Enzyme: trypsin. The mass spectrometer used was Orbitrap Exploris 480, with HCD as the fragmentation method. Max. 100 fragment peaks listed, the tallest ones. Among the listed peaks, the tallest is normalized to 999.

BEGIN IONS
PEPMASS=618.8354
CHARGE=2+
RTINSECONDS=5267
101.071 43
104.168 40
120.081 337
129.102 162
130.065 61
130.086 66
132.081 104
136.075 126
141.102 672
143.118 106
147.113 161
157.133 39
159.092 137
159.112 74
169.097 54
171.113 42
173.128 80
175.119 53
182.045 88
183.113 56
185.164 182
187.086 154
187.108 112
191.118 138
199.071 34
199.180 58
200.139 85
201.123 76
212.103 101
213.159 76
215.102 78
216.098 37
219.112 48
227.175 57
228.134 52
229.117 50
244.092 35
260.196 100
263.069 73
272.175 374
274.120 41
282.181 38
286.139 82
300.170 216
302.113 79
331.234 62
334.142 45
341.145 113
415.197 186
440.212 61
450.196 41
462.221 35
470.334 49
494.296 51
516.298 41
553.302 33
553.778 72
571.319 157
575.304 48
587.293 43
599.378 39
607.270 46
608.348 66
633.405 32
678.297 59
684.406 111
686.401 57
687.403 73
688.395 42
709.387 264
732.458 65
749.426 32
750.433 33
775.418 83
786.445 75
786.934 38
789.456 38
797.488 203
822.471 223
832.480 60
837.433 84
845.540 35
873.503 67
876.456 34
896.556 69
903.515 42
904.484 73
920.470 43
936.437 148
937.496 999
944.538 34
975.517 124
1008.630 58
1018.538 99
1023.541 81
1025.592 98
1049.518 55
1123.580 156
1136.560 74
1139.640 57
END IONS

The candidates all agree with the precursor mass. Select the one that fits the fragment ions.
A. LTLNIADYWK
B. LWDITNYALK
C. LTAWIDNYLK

Answer: B

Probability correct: 99%
Peak labels: 129.102 y1-18, 130.086 y1-17, 136.075 imm(Y), 147.113 y1, 159.092 imm(W), 260.196 y2, 272.175 a2, 300.170 b2, 331.234 y3, 415.197 b3, 450.196 int. TNYA, 494.296 y4, 553.778 y9-17^2+, 709.387 y6, 822.471 y7, 920.470 y8-17, 937.496 y8, 1123.580 y9